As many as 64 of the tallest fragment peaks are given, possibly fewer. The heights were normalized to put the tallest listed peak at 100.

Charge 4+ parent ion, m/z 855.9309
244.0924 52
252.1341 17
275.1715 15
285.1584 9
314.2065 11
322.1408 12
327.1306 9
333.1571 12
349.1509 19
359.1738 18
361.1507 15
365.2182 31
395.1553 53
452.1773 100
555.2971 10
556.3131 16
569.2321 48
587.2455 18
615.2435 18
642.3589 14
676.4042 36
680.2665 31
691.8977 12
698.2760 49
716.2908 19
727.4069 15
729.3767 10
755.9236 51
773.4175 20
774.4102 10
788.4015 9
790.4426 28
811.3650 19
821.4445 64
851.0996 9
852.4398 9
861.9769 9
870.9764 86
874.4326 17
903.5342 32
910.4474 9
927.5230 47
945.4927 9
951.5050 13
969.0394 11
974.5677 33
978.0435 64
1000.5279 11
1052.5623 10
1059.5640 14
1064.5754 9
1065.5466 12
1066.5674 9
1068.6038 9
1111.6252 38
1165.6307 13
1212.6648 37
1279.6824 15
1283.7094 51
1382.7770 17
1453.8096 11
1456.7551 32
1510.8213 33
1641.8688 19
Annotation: 773.4175 y8; 874.4326 b8; 275.1715 y3; 1165.6307 b11-H2O; 1000.5279 y10
ID: ALQDDAFIPVISPIGFSDDGQAYNINADVVAGK (0.60)

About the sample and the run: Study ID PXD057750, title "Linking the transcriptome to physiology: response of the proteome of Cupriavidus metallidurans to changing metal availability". The sample is from Cupriavidus metallidurans CH34. Conditions of this sample: medium: Tris-buffered mineral salt medium with sodium gluconate. Cleavage enzyme: trypsin. Mass spectrometer: Orbitrap Exploris 480. Fragmentation method: HCD.